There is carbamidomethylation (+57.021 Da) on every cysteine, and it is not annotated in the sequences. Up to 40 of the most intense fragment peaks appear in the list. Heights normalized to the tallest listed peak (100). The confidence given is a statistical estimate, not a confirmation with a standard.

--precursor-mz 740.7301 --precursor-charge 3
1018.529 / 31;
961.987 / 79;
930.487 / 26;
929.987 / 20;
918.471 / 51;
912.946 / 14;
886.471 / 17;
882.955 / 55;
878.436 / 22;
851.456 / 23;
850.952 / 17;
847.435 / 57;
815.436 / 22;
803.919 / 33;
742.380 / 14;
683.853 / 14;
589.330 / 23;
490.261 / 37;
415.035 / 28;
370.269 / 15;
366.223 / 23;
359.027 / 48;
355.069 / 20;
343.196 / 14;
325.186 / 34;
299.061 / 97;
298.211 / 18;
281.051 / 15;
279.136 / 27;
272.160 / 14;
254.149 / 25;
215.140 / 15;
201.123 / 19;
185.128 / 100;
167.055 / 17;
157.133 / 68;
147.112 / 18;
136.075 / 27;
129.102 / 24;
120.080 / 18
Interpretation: LALSAASGLAHLHM(+15.99)EIVGTQGK
Certainty: highly likely, 90%
Alternatives: -
Formula: C96H162N28O30S | Precursor neutral mass: 2219.168 Da | Order taken from the database: L1-A2, G8-I16, G18-G21
Fragment matches:
- y1, 147.11
- y5, 490.26
- y6, 589.33
- y15^2, 803.92
- y16^2, 847.44
- y17^2, 882.96
- y18^2, 918.47
- y19^2, 961.99
- y20^2, 1018.53
- b2, 185.13
- b3, 298.21
- y1-H2O, 129.10
- y7-NH3^2, 343.20
- y16-CH4SO^2, 815.44
- y17-CH4SO^2, 850.95
- y18-CH4SO^2, 886.47
- y19-CH4SO^2, 929.99
- a2, 157.13
- internal-LS, 201.12
- internal-ALS-H2O, 254.15
- internal-ALS, 272.16
- y17-CH4SO^2 M+1, 851.46
- y19-CH4SO^2 M+1, 930.49

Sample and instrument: The biological material was derived from Homo sapiens. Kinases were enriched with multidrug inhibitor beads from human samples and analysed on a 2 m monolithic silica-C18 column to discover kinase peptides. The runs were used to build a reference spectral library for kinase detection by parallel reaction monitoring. Sample details: extract: multidrug inhibitor bead kinase enrichment; method: 2 m monolithic silica-C18 column, Q Exactive. Proteolysis was carried out with trypsin. For these spectra the fragmentation method was HCD.